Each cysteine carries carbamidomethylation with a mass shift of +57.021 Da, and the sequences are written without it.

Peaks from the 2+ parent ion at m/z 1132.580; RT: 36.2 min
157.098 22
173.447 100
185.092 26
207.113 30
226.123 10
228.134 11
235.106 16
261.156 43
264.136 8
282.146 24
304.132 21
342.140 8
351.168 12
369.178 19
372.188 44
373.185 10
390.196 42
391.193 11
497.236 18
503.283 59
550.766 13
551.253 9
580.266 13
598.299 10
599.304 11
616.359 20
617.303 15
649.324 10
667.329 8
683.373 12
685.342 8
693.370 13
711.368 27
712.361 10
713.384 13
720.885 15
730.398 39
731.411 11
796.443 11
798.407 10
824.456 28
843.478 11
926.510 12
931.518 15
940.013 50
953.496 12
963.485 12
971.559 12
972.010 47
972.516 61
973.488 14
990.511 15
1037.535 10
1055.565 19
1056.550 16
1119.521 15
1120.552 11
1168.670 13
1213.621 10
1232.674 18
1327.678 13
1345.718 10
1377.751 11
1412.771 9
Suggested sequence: SFSPPSSGATLIEM[Oxidation]LNIIENK
Chance of being right: 0.99
Modifications: oxidation on M14
Chemical formula: C99H162N24O34S
Monoisotopic mass: 2263.1406 Da
Backbone bonds with an ion: 11 of 20
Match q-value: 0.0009
Measured neutral mass: 2263.145 Da
Order not fixed by the main ion series: S1-F2, P4-T10, I12-E13, N20-K21
Assignments: 261.156 [y2]; 390.196 [y3]; 503.283 [y4]; 616.359 [y5]; 730.398 [y6]; 843.478 [y7]; 990.511 [y8]; 1232.674 [y10]; 1345.718 [y11]; 972.010 [y18++]; 235.106 [b2]; 372.188 [y3-H2O]; 713.384 [y6-NH3]; 972.516 [y8-H2O]; 973.488 [y8-NH3]; 1055.565 [y9-CH4SO]; 963.485 [y18-NH3++]; 304.132 [b3-H2O]; 207.113 [a2]; 157.098 [int(SP-CO)]; 185.092 [int(SP)]; 228.134 [int(LN)]; 497.236 [int(PPSSGA)]

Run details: Biological source: Fusobacterium nucleatum subsp. nucleatum ATCC 23726. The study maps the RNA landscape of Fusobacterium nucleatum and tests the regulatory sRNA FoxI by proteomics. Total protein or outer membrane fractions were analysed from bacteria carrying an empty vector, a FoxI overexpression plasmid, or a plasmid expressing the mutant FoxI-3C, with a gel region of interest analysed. Sample conditions: strain: ATCC 23726. Proteolysis was carried out with trypsin. Spectra were acquired by HCD fragmentation; the instrument was Orbitrap Fusion.